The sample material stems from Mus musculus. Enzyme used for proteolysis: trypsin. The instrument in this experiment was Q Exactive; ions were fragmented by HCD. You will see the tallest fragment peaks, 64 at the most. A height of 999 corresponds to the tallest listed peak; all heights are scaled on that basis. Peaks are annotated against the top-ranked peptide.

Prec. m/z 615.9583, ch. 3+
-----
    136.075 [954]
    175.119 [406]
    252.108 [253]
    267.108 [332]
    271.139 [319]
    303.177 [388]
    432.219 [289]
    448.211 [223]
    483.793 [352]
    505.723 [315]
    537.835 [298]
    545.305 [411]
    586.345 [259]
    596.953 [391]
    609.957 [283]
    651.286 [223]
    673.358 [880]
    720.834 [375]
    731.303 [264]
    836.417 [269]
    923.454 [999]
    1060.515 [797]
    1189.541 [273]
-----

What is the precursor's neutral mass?
The neutral mass is 1844.853 Da, from (m/z − 1.00728) × 3.

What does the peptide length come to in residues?
Residue count: 13.

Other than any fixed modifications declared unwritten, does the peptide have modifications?
Yes (a diglycine remnant of ubiquitin on K2).

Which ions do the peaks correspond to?
175.119 -> y1 +R; 303.177 -> y2 +Q; 432.219 -> y3 +E; 545.305 -> y4 +L; 673.358 -> y5 +Q; 836.417 -> y6 +Y; 923.454 -> y7 +S; 1060.515 -> y8 +H; 1189.541 -> y9 +E; 720.834 -> y11++ +NH; 505.723 -> b7++; 651.286 -> b9++ +YQ; 609.957 -> precursor-H2O+++; 252.108 -> int. NH; 267.108 -> int. HE; 136.075 -> immonium Y

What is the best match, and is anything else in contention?
YK[GG]NHEHSYQLEQR
How sure: 99%

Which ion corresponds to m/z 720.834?
At m/z 720.834: y11++, corresponding to the last 11 residues (NHEHSYQLEQR), charge 2+.